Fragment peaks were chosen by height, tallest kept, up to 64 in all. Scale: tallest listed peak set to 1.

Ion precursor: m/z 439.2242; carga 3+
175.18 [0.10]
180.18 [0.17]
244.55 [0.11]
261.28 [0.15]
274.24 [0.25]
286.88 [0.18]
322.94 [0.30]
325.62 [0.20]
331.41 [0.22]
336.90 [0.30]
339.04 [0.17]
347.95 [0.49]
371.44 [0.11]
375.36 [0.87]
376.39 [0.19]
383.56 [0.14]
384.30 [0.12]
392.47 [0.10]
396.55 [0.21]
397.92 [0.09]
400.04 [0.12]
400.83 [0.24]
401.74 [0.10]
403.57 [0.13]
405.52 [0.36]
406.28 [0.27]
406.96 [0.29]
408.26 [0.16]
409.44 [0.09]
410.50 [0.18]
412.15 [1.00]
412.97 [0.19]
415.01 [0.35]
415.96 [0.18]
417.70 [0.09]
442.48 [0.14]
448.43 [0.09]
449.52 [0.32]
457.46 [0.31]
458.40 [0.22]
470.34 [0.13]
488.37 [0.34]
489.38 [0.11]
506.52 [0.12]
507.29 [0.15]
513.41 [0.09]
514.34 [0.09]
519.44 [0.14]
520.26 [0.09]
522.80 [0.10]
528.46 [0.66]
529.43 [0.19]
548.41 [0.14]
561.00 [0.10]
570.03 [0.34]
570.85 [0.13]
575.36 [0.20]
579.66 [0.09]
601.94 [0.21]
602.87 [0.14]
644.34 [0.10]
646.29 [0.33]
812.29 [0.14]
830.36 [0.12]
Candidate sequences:
- IM(+15.99)FVDPSLTVR with a sodium ion in place of a proton (+21.982 Da) (unlocalised) - 90%
Peak assignments:
y1: 175.18
b2: 261.28
y2: 274.24
b5^2: 322.94
y6^2: 336.90
b6^2: 371.44
y3: 375.36
y3+i: 376.39
y7^2: 405.52
b3: 408.26
b7^2: 415.01
y4-H2O: 470.34
y4: 488.37
y4+i: 489.38
b4: 507.29
y9^2: 528.46
y5: 575.36
y10^2: 601.94
b5: 644.34

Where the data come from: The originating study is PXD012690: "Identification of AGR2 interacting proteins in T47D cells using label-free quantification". Species sampled: Homo sapiens. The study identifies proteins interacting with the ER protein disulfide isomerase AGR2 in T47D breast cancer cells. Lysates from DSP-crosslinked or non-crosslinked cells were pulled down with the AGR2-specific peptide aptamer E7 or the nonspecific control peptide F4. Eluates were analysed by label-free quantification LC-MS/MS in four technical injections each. The sample was digested using trypsin. Data were collected with CID fragmentation on LTQ Orbitrap Velos. Fragment masses are of low resolution, good to about 0.5 m/z.